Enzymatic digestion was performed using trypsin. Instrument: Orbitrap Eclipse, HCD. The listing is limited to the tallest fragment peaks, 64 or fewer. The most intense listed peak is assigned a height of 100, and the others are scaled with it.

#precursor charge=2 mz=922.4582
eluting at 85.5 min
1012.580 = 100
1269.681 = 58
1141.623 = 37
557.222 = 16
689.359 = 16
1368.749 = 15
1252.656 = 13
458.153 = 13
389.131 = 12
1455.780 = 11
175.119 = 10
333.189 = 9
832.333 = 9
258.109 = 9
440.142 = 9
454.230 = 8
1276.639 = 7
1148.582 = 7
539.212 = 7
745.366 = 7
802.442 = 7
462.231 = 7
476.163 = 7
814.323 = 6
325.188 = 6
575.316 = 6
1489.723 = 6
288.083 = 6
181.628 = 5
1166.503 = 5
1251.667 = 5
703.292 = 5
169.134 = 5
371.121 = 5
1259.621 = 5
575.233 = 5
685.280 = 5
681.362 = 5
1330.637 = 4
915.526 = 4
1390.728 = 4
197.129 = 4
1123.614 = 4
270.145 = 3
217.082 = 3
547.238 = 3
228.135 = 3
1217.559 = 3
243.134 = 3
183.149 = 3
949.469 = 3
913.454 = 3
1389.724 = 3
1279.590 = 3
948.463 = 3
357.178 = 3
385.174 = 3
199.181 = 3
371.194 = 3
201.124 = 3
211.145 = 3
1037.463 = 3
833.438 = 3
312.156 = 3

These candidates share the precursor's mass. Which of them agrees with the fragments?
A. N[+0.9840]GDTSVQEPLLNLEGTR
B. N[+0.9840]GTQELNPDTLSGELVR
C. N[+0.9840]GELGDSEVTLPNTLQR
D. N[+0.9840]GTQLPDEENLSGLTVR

Pick A, N[+0.9840]GDTSVQEPLLNLEGTR. Looking at matched b and y ions, we get 18 for A, 1 for B, 1 for C and 1 for D.

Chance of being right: 99%
Fragment annotation: 175.12 [y1], 183.15 [int. PL-CO], 211.15 [int. PL], 217.08 [int. DT], 228.14 [int. VQ], 243.13 [int. LE], 258.11 [int. QE], 288.08 [b3], 333.19 [y3], 357.18 [int. VQE], 371.12 [b4-H2O], 389.13 [b4], 454.23 [int. VQEP], 458.15 [b5-H2O], 462.23 [y4], 476.16 [b5], 547.24 [a6], 557.22 [b6-H2O], 575.23 [b6], 575.32 [y5], 685.28 [b7-H2O], 689.36 [y6], 703.29 [b7], 802.44 [y7], 814.32 [b8-H2O], 832.33 [b8], 913.45 [prec-H2O^2], 915.53 [y8], 1012.58 [y9], 1123.61 [y10-H2O], 1141.62 [y10], 1251.67 [y11-H2O], 1252.66 [y11-NH3], 1269.68 [y11], 1368.75 [y12], 1455.78 [y13]